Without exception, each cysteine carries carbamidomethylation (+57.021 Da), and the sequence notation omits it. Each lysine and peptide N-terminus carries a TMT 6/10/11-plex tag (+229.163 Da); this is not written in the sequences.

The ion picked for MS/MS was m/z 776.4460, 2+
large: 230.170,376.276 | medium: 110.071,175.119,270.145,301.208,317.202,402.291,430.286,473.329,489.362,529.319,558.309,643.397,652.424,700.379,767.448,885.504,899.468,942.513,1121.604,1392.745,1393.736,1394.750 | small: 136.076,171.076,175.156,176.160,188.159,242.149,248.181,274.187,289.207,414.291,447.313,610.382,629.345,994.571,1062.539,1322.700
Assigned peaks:
136.076,Y immonium
230.170,intact tag
376.276,y1
430.286,y2-NH3
447.313,y2
558.309,b4
610.382,y3
629.345,b5
700.379,b6
767.448,p-H2O²⁺
942.513,b8
994.571,y7
Peptide call: GGVDAALEYAK (99%)
Precursor mass error: +4.1 ppm; Intensity explained: 38%; Precursor neutral mass: 1550.877 Da

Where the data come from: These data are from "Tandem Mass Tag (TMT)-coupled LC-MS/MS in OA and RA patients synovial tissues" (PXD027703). Species sampled: Homo sapiens. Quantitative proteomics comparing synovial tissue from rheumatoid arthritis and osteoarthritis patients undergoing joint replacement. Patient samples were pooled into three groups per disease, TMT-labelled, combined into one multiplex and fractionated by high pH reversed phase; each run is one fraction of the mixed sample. Sample details: run type: fraction series; material: synovial tissue; mixed groups: rheumatoid arthritis pools and osteoarthritis pools; extract: high pH reversed-phase peptide fraction. Digestion was done with trypsin. Setup: Q Exactive, HCD.